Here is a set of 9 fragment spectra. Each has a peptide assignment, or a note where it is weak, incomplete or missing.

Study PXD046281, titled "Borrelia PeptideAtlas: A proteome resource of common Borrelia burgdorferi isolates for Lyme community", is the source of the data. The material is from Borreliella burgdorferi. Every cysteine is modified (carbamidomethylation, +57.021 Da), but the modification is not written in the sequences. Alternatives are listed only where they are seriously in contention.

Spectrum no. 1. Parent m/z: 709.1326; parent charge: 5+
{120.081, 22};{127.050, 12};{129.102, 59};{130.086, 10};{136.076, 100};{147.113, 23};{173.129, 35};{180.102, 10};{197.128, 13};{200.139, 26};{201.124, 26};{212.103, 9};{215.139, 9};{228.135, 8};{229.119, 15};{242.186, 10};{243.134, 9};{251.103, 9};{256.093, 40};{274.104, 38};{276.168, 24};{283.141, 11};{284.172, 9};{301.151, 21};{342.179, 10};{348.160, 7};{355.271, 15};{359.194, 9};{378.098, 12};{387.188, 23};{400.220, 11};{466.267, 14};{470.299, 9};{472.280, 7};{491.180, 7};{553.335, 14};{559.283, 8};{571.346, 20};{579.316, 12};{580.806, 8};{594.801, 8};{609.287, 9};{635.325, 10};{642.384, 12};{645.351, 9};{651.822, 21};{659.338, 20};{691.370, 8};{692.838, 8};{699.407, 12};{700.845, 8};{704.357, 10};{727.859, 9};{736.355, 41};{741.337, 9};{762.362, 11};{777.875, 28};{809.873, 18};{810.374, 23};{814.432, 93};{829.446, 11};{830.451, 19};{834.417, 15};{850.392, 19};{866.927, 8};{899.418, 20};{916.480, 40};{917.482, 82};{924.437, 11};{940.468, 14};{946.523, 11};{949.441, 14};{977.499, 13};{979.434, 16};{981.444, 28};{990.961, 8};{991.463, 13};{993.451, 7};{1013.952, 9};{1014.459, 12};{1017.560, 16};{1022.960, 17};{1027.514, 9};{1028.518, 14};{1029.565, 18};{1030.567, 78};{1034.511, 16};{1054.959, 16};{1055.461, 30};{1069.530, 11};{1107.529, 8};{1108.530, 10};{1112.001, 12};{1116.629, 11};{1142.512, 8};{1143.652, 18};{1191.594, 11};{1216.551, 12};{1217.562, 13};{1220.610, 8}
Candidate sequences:
* KLIDTAGDYGT(ph)ANIMDDIMSDLEKHLWMHK [98%]
Calculated mass: 3540.6129 Da; Precursor error: +3.9 ppm; Precursor neutral mass: 3540.627 Da
Annotated peaks:
| m/z | ion |
|---|---|
| 129.102 | y1-H2O |
| 130.086 | y1-NH3 |
| 136.076 | imm. Y |
| 147.113 | y1 |
| 242.186 | b2 |
| 284.172 | y2 |
| 301.151 | y4²⁺ |
| 355.271 | b3 |
| 470.299 | b4 |
| 553.335 | b5-H2O |
| 559.283 | b11-H3PO4²⁺ |
| 571.346 | b5 |
| 594.801 | b12-H3PO4²⁺ |
| 642.384 | b6 |
| 651.822 | b13-H3PO4²⁺ |
| 699.407 | b7 |
| 777.875 | y12²⁺ |
| 814.432 | b8 |
| 834.417 | y13²⁺ |
| 949.441 | y15²⁺ |
| 977.499 | b9 |
| 1034.511 | b10 |
| 1112.001 | b21-H3PO4²⁺ |

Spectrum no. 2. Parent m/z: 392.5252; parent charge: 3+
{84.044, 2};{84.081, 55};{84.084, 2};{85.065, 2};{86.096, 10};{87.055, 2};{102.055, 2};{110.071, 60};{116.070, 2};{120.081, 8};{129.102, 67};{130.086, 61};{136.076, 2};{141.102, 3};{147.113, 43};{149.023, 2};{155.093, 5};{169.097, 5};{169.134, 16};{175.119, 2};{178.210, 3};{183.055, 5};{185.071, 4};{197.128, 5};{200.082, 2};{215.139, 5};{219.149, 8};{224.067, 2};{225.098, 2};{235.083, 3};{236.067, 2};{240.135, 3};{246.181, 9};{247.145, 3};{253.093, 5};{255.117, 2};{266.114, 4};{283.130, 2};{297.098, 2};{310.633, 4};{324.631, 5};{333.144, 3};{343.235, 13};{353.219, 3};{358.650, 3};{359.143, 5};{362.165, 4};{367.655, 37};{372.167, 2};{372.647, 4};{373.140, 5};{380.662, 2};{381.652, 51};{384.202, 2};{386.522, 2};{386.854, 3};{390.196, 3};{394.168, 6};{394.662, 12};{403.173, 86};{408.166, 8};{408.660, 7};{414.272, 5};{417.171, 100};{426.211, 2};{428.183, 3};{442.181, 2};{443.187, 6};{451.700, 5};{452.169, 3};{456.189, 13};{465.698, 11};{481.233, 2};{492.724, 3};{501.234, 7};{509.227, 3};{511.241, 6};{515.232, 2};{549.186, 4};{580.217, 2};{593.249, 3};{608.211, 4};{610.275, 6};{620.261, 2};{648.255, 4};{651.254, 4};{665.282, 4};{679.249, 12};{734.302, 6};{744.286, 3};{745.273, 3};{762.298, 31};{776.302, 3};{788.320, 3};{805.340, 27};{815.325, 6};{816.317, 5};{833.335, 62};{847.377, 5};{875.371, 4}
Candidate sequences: unknown
Precursor neutral mass: 1174.554 Da

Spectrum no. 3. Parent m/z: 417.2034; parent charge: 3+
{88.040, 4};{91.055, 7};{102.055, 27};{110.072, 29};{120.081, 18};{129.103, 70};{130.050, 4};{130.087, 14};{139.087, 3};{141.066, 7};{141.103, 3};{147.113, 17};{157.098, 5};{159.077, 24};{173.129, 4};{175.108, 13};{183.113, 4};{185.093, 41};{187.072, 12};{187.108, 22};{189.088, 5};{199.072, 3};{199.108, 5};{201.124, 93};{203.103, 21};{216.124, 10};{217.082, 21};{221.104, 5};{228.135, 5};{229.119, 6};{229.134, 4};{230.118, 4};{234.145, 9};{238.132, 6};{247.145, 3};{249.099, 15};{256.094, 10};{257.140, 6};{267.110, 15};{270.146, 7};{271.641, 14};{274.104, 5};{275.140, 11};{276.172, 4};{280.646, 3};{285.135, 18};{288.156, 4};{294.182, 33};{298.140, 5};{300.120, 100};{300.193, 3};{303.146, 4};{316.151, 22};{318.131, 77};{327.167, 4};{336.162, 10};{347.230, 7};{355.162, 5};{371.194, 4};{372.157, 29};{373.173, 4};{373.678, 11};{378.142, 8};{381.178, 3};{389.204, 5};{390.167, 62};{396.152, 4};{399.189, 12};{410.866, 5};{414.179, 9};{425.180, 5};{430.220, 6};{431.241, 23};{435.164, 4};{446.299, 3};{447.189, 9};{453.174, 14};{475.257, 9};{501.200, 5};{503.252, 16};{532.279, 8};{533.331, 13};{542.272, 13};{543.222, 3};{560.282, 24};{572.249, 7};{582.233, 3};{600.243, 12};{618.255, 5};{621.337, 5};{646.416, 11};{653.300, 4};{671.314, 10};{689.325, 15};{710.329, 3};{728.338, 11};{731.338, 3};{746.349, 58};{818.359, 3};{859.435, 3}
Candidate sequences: unassigned
Precursor neutral mass: 1248.588 Da

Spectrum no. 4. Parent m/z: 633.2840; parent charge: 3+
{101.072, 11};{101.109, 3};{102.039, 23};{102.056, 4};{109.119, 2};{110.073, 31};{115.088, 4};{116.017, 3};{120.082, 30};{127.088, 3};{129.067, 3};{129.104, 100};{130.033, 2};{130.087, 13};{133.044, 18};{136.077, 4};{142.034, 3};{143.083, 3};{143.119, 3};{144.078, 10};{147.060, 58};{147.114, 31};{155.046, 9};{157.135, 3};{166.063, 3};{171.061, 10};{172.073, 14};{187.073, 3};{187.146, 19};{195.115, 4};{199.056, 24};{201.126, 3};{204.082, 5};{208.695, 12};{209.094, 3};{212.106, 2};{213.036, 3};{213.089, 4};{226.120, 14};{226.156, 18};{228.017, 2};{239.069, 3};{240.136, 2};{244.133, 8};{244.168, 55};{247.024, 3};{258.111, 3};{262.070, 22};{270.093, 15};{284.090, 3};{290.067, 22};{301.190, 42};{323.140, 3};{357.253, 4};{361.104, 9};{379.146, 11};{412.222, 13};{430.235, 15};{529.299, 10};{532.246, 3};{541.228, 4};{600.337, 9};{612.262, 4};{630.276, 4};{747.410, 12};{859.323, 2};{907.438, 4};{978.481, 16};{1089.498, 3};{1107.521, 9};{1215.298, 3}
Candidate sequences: no confident match
Precursor neutral mass: 1896.830 Da

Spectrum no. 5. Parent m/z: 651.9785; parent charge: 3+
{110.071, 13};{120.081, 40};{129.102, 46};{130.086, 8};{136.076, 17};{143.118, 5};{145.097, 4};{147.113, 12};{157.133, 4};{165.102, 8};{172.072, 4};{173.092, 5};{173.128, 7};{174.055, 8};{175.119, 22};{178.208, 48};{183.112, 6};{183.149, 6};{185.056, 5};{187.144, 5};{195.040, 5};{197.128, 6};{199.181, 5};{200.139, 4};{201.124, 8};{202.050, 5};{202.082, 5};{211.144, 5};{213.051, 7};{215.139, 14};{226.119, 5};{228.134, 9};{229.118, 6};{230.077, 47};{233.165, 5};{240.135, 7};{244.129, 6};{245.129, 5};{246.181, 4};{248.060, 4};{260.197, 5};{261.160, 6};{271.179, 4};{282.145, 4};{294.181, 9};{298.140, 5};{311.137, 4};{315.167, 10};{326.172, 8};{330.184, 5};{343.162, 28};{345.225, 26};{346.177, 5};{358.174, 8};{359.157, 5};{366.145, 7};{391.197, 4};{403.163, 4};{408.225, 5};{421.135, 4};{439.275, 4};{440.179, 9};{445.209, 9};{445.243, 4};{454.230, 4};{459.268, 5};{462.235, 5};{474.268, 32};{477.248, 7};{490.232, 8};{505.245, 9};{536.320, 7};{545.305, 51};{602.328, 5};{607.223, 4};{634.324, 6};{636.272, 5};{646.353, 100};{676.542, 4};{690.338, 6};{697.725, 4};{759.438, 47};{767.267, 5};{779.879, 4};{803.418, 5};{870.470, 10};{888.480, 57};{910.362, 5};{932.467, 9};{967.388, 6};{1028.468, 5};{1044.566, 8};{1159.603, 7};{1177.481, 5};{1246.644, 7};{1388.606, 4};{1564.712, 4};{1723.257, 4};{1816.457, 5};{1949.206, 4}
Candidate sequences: unassigned
Precursor neutral mass: 1952.914 Da

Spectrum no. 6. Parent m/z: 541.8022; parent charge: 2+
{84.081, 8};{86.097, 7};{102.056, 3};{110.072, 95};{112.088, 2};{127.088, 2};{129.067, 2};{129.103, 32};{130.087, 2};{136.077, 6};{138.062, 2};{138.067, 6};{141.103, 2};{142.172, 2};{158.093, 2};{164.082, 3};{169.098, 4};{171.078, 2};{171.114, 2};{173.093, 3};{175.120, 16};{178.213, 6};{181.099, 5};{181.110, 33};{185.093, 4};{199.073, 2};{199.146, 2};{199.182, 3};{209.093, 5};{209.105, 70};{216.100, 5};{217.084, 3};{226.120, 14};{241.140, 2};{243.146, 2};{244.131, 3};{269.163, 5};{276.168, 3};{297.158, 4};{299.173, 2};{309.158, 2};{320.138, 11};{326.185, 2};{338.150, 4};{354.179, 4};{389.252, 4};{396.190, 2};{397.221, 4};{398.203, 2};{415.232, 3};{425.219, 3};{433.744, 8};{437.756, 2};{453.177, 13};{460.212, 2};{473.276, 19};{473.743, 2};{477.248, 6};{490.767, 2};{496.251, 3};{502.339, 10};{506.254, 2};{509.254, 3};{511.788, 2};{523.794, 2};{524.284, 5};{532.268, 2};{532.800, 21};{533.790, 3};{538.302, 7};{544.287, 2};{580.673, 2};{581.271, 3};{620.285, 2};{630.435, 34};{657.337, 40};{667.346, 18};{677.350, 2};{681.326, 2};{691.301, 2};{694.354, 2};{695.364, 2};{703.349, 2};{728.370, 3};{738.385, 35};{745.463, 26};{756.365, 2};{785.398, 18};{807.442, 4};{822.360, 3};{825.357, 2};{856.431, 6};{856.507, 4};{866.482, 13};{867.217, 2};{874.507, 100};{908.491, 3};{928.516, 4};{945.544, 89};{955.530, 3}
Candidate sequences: unassigned
Precursor neutral mass: 1081.590 Da

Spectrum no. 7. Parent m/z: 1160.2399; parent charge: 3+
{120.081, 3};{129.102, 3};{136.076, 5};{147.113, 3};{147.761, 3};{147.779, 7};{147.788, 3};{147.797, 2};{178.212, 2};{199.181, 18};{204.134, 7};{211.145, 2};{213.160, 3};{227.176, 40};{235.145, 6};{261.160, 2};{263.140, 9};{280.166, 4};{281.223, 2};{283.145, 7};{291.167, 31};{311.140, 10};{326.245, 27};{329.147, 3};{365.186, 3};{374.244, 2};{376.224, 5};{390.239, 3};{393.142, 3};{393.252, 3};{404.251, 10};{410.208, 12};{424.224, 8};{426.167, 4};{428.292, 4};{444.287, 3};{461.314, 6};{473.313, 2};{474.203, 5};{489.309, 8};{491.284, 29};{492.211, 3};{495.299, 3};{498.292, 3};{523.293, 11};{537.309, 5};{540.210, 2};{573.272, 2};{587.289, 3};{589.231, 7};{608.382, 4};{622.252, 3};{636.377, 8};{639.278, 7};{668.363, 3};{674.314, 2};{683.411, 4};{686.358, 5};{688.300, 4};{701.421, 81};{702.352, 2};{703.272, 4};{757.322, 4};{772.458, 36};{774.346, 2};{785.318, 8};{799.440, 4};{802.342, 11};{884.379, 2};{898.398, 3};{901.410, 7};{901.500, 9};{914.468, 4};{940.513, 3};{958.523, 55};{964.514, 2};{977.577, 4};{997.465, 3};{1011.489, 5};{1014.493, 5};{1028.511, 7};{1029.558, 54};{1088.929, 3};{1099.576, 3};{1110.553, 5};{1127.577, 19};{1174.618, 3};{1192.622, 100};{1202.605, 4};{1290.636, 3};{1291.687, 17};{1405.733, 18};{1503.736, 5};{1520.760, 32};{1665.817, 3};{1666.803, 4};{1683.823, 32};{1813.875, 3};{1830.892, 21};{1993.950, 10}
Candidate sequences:
* (pyro)-QT(ph)IPSKENAKLIVYFYDNVYAGEAPISISGK [65%]
* (pyro)-QTIPS(ph)KENAKLIVYFYDNVYAGEAPISISGK [25%]
* (pyro)-QTIPSKENAKLIVY(ph)FYDNVYAGEAPISISGK [10%]
Precursor neutral mass: 3477.698 Da
Annotated peaks (top candidate):
| m/z | ion |
|---|---|
| 120.081 | imm. F |
| 129.102 | y1-H2O |
| 136.076 | imm. Y |
| 147.113 | y1 |
| 199.181 | internal-LI-CO |
| 204.134 | y2 |
| 211.145 | internal-IP |
| 213.160 | internal-IV |
| 227.176 | internal-LI |
| 235.145 | internal-VY-CO |
| 263.140 | internal-VY |
| 283.145 | internal-YF-CO |
| 291.167 | y3 |
| 311.140 | internal-YF |
| 326.245 | internal-LIV |
| 329.147 | internal-DNV |
| 376.224 | internal-IVY |
| 393.142 | internal-YDN |
| 404.251 | y4 |
| 410.208 | internal-VYF |
| 426.167 | internal-FYD |
| 474.203 | internal-YFY |
| 489.309 | internal-LIVY |
| 491.284 | y5 |
| 492.211 | internal-YDNV |
| 498.292 | internal-PISIS |
| 523.293 | internal-IVYF |
| 540.210 | internal-FYDN |
| 573.272 | internal-VYFY |
| 589.231 | internal-YFYD |
| 683.411 | y7-H2O |
| 701.421 | y7 |
| 772.458 | y8 |
| 901.500 | y9 |
| 940.513 | y10-H2O |
| 958.523 | y10 |
| 1029.558 | y11 |
| 1127.577 | precursor-H3PO4³⁺ |
| 1174.618 | y12-H2O |
| 1192.622 | y12 |
| 1291.687 | y13 |
| 1405.733 | y14 |
| 1503.736 | y15-NH3 |
| 1520.760 | y15 |
| 1665.817 | y16-H2O |
| 1666.803 | b30²⁺ |
| 1683.823 | y16 |
| 1813.875 | y17-NH3 |
| 1830.892 | y17 |
| 1993.950 | y18 |

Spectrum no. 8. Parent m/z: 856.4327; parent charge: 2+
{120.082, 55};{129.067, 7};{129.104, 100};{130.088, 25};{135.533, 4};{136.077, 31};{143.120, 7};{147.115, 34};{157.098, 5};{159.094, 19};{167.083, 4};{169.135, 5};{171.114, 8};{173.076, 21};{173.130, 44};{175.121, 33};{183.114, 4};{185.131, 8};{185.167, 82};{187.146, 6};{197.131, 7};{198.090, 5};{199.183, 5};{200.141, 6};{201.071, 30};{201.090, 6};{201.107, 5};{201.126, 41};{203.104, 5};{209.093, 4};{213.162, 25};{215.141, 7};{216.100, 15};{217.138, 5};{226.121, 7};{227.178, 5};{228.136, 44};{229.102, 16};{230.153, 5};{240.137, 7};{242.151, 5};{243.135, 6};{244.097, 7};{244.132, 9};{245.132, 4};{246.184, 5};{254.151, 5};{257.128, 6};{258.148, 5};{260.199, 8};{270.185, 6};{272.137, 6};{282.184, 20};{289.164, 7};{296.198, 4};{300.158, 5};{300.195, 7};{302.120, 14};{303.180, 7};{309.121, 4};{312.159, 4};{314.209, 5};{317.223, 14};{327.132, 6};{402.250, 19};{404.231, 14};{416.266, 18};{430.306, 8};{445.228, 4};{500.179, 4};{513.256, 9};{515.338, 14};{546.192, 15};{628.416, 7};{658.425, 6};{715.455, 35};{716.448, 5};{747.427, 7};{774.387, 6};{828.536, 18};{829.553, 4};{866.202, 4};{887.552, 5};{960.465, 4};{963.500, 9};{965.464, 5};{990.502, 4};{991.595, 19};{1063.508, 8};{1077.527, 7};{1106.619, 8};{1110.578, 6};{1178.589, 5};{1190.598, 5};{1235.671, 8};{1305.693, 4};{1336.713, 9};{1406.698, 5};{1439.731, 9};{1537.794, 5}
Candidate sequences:
* SIGSKS(ph)ELDSILNLR [90%]
* SIGS(ph)KSELDSILNLR [5%]
Calculated mass: 1710.8553 Da; Precursor error: -2.6 ppm; Precursor neutral mass: 1710.851 Da
Annotated peaks (top candidate):
| m/z | ion |
|---|---|
| 173.130 | a2 |
| 175.121 | y1 |
| 183.114 | b2-H2O |
| 201.126 | b2 |
| 230.153 | a3 |
| 240.137 | b3-H2O |
| 258.148 | b3 |
| 402.250 | y3 |
| 515.338 | y4 |
| 628.416 | y5 |
| 715.455 | y6 |
| 716.448 | y6+i |

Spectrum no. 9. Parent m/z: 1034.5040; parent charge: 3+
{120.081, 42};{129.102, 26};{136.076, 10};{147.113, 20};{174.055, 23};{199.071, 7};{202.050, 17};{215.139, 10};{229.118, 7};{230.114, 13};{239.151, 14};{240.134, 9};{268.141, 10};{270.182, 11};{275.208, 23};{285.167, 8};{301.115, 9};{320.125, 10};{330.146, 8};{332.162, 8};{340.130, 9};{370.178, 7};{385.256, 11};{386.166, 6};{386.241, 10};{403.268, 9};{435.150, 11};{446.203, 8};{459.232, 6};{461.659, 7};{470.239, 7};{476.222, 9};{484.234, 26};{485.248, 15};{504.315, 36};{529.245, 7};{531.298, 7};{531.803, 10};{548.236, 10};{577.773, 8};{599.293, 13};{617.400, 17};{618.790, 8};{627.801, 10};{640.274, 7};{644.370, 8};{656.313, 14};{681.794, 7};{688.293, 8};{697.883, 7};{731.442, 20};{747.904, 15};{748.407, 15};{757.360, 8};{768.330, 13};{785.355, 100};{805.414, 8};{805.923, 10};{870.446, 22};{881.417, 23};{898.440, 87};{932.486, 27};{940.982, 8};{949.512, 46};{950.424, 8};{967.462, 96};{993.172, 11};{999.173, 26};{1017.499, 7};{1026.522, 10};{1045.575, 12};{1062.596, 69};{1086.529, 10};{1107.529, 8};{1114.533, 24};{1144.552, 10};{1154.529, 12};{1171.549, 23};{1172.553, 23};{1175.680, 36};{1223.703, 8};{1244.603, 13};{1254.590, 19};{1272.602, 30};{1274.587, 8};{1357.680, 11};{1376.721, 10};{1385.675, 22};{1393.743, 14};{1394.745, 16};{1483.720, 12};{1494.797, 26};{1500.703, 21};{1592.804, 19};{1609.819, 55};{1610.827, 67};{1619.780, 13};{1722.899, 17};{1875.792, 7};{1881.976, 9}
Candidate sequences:
* QRAENGELCFGT(ph)IDTWILWNLTQKK [55%]
* QRAENGELCFGTIDT(ph)WILWNLTQKK [45%]
Precursor neutral mass: 3100.490 Da
Annotated peaks (top candidate):
| m/z | ion |
|---|---|
| 120.081 | imm. F |
| 129.102 | y1-H2O |
| 147.113 | y1 |
| 268.141 | b2-NH3 |
| 275.208 | y2 |
| 285.167 | b2 |
| 301.115 | internal-ENG |
| 385.256 | y3-H2O |
| 386.241 | y3-NH3 |
| 403.268 | y3 |
| 485.248 | b4 |
| 504.315 | y4 |
| 599.293 | b5 |
| 617.400 | y5 |
| 656.313 | b6 |
| 731.442 | y6 |
| 757.360 | a7 |
| 768.330 | b7-NH3 |
| 785.355 | b7 |
| 870.446 | a8 |
| 881.417 | b8-NH3 |
| 898.440 | b8 |